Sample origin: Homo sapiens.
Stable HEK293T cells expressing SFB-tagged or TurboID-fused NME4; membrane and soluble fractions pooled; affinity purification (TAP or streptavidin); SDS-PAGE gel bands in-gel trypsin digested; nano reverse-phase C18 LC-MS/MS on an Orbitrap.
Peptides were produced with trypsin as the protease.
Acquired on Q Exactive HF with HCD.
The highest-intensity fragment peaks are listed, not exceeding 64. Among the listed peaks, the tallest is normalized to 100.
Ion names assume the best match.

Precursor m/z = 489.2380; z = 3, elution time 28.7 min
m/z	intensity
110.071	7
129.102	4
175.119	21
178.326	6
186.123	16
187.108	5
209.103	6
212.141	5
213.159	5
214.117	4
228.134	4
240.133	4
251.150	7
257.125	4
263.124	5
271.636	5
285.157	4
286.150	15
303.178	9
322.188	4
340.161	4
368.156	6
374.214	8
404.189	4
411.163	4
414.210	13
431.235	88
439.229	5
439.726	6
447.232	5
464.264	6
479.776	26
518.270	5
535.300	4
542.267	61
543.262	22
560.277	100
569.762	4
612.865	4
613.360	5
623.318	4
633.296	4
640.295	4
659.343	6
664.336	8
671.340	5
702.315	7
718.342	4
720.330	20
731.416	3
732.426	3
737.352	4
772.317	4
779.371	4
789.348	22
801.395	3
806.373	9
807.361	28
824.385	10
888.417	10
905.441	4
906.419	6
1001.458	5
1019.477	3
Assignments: no ion series assigned
Proposed peptide: unassigned
Measured neutral mass: 1464.692 Da